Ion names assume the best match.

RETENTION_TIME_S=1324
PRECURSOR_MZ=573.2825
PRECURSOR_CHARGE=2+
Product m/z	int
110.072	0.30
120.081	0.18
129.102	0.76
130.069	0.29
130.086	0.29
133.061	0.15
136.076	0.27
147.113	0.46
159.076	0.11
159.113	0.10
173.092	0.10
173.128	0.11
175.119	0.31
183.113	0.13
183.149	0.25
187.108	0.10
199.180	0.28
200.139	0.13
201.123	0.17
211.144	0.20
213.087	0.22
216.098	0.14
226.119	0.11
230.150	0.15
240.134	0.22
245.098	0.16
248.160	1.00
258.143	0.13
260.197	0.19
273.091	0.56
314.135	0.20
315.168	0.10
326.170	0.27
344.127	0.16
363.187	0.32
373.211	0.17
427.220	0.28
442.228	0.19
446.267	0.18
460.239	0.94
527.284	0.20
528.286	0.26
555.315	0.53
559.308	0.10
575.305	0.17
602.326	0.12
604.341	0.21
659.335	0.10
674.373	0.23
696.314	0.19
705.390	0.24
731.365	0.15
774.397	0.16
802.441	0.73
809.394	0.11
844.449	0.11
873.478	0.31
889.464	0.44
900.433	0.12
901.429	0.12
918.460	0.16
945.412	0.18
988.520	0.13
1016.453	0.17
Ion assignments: 175.119 -> y1, 604.341 -> y6, 705.390 -> y7, 802.441 -> y8, 873.478 -> y9, 273.091 -> b2, 344.127 -> b3, 130.069 -> a1, 245.098 -> a2, 527.284 -> internal-PTSAAV
Match: (+26)-MDAPTSAAVTR (confidence 85%); alternatively something else (confidence 15%)
Mods: an acetaldehyde adduct on the N-terminus | Error: -3.7 ppm | Matched intensity: 20% | Cleavages seen: 5 of 10

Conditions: The sample under study is from Homo sapiens. Experimental condition: extract: 3-10 kDa ultrafiltration fraction. Protein cleavage by trypsin. Fragmentation by HCD; spectra measured on Orbitrap Fusion Lumos.